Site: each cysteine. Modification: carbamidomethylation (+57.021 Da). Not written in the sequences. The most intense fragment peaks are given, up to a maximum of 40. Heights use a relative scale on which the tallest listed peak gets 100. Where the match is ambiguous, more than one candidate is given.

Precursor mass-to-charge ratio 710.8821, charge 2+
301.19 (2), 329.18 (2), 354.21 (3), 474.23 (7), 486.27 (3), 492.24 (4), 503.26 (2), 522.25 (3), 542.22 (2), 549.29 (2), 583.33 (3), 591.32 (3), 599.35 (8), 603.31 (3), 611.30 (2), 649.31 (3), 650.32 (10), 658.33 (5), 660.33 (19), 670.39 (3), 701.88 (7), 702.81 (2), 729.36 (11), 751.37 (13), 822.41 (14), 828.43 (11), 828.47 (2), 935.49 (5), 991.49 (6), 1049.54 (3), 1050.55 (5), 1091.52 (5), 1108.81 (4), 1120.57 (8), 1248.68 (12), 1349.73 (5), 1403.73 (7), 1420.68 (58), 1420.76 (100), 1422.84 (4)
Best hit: ATKANLATFEAQR [0.99]
PTMs: none; Molecular formula: C61H101N19O20; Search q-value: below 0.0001; Observed mass: 1419.750 Da; Residues whose order the peaks leave open: E10-R13
Fragment assignments:
301.19  b3
354.21  b4-H2O
486.27  b5
503.26  y4
599.35  b6
650.32  y5
670.39  b7
701.88  parent-H2O++
751.37  y6
822.41  y7
935.49  y8
1049.54  y9
1120.57  y10
1248.68  y11
1349.73  y12
1420.76  parent

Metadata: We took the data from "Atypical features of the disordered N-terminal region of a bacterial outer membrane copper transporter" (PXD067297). Taxonomy: Caulobacter vibrioides NA1000. Recorded for this sample: strain: NA1000; medium: PYE. Digested with trypsin. Instrument | timsTOF Pro.